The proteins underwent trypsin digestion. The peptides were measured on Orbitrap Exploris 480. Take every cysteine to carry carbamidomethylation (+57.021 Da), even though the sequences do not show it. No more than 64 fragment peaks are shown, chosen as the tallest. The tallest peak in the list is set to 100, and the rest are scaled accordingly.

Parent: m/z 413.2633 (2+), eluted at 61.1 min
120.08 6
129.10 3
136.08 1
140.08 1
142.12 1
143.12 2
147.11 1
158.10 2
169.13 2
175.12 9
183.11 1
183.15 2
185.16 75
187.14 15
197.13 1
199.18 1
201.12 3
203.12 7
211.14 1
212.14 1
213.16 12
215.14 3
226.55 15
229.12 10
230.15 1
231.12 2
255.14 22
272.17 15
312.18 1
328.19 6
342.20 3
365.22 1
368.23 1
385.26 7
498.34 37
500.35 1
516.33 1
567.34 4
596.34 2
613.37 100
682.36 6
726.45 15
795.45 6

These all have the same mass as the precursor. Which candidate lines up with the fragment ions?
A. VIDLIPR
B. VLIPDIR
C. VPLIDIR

Choice A (VIDLIPR). Matched b and y ions per candidate: 8 for A, 4 for B and 3 for C.

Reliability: very high, 99%
Annotation: 175.12 y1+; 183.15 int. IP-CO; 185.16 a2+; 201.12 int. ID-CO; 211.14 int. IP; 213.16 b2+; 229.12 int. ID; 255.14 y2-NH3+; 272.17 y2+; 328.19 b3+; 342.20 int. IDL; 368.23 y3-NH3+; 385.26 y3+; 498.34 y4+; 596.34 y5-NH3+; 613.37 y5+; 726.45 y6+